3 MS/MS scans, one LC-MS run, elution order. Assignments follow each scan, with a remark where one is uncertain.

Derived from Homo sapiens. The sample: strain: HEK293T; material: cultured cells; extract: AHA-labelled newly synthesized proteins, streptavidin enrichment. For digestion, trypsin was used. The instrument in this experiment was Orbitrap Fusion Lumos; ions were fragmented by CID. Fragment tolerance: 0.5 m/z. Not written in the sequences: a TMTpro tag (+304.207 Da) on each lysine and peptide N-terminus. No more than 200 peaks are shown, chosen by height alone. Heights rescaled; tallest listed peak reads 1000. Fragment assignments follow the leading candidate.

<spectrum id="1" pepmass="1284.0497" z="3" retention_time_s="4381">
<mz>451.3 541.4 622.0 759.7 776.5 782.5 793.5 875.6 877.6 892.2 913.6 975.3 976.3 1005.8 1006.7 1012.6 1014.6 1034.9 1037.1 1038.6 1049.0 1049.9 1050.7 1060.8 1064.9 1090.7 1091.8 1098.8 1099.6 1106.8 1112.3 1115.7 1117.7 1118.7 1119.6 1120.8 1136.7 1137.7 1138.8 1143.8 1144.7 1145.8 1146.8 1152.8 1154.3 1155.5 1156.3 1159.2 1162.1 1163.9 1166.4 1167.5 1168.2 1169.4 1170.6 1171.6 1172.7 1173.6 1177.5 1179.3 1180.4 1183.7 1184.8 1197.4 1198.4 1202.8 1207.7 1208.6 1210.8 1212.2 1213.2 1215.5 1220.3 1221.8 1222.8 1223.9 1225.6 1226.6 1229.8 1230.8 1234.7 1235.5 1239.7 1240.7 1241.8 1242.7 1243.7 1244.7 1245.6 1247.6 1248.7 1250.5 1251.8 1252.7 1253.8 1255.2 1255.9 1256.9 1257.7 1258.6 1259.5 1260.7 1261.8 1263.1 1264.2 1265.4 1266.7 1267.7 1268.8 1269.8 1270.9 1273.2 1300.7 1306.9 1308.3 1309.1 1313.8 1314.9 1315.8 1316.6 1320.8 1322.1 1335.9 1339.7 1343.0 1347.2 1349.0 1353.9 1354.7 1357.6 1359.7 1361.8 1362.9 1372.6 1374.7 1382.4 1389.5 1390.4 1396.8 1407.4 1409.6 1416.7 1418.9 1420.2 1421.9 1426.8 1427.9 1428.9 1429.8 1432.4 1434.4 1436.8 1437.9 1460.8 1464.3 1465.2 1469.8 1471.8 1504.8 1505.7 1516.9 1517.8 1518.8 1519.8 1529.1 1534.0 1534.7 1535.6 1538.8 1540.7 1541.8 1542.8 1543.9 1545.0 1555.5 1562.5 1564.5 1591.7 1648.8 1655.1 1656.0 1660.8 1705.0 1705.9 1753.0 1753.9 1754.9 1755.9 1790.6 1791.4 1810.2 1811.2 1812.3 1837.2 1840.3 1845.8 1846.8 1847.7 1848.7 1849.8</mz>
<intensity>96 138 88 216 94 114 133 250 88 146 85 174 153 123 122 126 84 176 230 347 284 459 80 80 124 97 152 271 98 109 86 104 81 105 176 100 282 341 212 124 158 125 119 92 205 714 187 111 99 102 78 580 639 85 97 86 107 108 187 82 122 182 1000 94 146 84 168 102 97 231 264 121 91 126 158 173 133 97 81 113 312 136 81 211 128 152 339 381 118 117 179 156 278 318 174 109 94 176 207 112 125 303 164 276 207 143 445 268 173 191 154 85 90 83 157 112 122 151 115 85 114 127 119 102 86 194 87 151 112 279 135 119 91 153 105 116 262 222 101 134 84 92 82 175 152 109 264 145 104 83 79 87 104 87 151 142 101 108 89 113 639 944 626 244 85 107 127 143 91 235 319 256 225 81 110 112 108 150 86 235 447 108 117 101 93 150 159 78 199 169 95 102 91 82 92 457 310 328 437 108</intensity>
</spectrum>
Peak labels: 541.4 = y5 | 1136.7 = y7 +YK | 1251.8 = y8 +D | 1516.9 = y11 +PPA | 1212.2 = y16^2+ | 1353.9 = y19^2+ +VAL | 782.5 = b4 | 1012.6 = b6 +TE | 1242.7 = b8 +MV | 1313.8 = b9 +A | 1426.8 = b10 +L | 1541.8 = b11 +N[Deamidated] | 1753.9 = b13 +PD | 877.6 = b13^2+ | 1167.5 = b15^2+ +FK | 1655.1 = b21^2+ | 1542.8 = b11 iso1 | 1754.9 = b13 iso1
Suggested sequence: HNLITEMVALN[Deamidated]PDFKPPADYKPPATR at M+1 (confidence 55%); else HN[Deamidated]LITEMVALNPDFKPPADYKPPATR at M+1 (confidence 10%); else none of these (confidence 35%)

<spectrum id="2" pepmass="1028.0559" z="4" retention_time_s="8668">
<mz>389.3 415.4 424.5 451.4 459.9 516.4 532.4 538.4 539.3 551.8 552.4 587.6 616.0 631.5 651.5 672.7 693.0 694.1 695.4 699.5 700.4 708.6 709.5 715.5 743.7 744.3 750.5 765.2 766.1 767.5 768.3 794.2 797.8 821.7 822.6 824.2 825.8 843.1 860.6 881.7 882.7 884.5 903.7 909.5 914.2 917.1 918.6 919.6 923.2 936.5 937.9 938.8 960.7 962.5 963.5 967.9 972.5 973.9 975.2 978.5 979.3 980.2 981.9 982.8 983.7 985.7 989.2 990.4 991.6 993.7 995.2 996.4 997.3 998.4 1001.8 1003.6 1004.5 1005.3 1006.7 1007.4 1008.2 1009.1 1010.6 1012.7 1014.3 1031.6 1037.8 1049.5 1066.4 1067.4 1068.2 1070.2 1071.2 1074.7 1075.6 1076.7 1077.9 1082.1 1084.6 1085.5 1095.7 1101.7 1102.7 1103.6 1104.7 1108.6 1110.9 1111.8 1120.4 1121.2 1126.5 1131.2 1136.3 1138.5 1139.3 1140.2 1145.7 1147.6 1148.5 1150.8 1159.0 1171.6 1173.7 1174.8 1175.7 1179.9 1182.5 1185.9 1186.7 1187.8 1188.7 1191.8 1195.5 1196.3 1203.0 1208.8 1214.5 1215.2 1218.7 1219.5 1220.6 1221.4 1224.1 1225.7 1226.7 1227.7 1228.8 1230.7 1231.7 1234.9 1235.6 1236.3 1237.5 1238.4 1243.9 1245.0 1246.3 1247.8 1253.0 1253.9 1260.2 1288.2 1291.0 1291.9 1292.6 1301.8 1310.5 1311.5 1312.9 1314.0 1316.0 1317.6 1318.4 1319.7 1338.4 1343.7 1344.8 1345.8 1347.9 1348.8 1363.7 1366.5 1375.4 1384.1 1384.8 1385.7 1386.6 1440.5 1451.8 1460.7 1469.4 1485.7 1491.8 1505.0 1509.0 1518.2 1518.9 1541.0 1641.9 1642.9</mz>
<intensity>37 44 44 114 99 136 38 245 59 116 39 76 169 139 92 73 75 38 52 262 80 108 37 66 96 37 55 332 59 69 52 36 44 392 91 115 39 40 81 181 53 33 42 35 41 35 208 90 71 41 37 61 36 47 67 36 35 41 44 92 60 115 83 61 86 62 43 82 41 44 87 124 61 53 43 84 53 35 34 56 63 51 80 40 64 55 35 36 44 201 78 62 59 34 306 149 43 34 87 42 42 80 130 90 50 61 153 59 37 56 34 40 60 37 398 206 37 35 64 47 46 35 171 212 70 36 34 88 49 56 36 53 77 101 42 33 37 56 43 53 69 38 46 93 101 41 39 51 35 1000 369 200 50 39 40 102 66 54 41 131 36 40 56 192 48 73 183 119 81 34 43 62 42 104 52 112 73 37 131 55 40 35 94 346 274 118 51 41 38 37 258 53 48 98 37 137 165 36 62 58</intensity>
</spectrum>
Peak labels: 695.4 = y6 | 990.4 = y9 +PVV | 1485.7 = y14 | 743.7 = y14^2+ | 1234.9 = y24^2+ | 1347.9 = y26^2+ +LL | 1469.4 = y29^2+ +ATA | 1518.2 = y30^2+ +P | 962.5 = b7 | 1075.6 = b8 +I | 765.2 = b13^2+ | 1641.9 = b14 +L | 821.7 = b14^2+ | 1312.9 = b24^2+ | 1226.7 = b10-17 | 1225.7 = b10-18 or y24-18^2+ | 991.6 = y9 iso1 | 1076.7 = b8 iso1 | 1642.9 = b14 iso1
Suggested sequence: AMQAAGQIPATALLPTMTPDGLAVTPTPVPVVGSQM[Oxidation]TR (confidence 35%); else none of these (confidence 65%)

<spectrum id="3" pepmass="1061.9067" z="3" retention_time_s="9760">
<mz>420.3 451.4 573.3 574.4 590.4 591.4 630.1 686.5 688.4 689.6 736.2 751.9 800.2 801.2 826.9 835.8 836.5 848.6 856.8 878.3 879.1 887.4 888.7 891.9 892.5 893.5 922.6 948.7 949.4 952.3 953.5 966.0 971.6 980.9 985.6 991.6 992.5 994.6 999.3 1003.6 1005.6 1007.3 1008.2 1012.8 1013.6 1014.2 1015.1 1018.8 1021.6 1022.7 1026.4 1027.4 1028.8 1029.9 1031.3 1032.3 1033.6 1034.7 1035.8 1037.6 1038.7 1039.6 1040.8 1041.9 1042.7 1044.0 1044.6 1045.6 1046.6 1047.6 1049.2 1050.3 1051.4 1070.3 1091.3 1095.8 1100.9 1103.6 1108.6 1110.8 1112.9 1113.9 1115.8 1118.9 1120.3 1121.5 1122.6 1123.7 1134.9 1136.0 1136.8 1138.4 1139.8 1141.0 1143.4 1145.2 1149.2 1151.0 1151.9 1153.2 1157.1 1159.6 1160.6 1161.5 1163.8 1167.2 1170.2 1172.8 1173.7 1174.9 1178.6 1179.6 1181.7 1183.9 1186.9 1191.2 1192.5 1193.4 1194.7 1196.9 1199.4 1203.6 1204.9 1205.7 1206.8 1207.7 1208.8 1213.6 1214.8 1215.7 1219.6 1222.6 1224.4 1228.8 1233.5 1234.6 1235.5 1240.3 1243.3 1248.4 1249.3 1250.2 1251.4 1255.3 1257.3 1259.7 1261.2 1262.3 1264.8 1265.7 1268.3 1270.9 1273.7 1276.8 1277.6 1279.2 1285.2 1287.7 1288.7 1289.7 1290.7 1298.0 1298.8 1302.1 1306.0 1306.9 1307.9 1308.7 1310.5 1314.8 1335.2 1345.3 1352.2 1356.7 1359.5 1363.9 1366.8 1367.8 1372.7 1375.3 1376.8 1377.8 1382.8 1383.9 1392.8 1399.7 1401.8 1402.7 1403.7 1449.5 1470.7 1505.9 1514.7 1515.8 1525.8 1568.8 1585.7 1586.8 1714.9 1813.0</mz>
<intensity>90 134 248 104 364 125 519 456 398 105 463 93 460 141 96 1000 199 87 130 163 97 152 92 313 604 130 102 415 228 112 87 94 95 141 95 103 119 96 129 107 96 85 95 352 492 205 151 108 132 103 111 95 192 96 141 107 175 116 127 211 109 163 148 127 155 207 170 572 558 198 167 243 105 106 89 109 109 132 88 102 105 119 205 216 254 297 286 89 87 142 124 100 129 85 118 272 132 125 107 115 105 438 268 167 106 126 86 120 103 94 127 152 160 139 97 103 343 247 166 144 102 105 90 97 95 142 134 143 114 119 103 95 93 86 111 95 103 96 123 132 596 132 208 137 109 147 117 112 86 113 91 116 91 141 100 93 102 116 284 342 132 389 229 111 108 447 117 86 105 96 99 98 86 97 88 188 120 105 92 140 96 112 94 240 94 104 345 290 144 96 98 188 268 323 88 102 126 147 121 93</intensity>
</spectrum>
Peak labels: 573.3 = y5 | 688.4 = y6 +N[Deamidated] | 1045.6 = y9 +PFL | 1159.6 = y10 +N | 1288.7 = y11 +E | 1401.8 = y12 +I | 1514.7 = y13 +I | 1813.0 = y16 +VQA | 1149.2 = y20^2+ | 1249.3 = y22^2+ +AE | 1298.0 = y23^2+ +P | 1383.9 = y25^2+ +GD | 590.4 = b3 +LGD | 887.4 = b6 +PAE | 1121.5 = b8 +YA | 630.1 = b9^2+ +H | 686.5 = b10^2+ +L | 736.2 = b11^2+ +V | 800.2 = b12^2+ +Q | 835.8 = b13^2+ +A | 891.9 = b14^2+ +I | 948.7 = b15^2+ +I | 1013.6 = b16^2+ +E | 1070.3 = b17^2+ +N | 1192.5 = b19^2+ +PF | 1103.6 = b8-18 | 574.4 = y5 iso1 | 591.4 = b3 iso1 | 1160.6 = y10 iso1 | 1402.7 = y12 iso1
Suggested sequence: LGDPAEYAHLVQAIIENPFLN[Deamidated]GEVIR (confidence 95%)
Precursor mass error: +1.4 ppm
Cleavages seen: 17 of 25
Species: Homo sapiens